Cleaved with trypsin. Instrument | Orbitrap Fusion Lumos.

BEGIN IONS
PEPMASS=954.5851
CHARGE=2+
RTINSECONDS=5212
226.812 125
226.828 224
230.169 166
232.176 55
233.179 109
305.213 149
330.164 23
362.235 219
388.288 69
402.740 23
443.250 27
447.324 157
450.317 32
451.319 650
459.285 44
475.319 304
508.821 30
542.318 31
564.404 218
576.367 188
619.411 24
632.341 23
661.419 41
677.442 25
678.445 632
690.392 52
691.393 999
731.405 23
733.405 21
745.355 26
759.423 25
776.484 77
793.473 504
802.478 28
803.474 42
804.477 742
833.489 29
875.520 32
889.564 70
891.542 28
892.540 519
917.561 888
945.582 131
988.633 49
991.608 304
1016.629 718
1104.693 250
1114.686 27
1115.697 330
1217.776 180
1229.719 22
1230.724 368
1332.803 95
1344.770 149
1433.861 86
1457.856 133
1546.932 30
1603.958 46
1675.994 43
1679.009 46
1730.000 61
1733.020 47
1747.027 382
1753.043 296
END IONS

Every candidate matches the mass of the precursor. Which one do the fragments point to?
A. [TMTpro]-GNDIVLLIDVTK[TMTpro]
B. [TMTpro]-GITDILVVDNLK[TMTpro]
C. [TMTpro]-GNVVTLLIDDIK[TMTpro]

B: [TMTpro]-GITDILVVDNLK[TMTpro]. The matched b and y ions number 5 for A, 22 for B and 7 for C.

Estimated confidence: 99%
Fragment matches: 691.39: b_4 | 917.56: b_6 | 804.48: b_5 | 1016.63: b_7 | 451.32: y_1 | 678.45: y_3 | 892.54: y_5 | 793.47: y_4 | 1230.72: b_9 | 1115.70: b_8 | 991.61: y_6 | 475.32: b_2 | 1104.69: y_7 | 362.24: b_1 | 564.40: y_2 | 576.37: b_3 | 1217.78: y_8 | 447.32: a_2 | 305.21: intact tag | 1344.77: b_10 | 1457.86: b_11 | 945.58: parent-H2O++ | 1332.80: y_9 | 1433.86: y_10 | 776.48: a_5 | 889.56: a_6 | 988.63: a_7 | 661.42: y_3-NH3 | 875.52: y_5-NH3 | 1546.93: y_11 | 443.25: internal ITDI | 330.16: internal ITD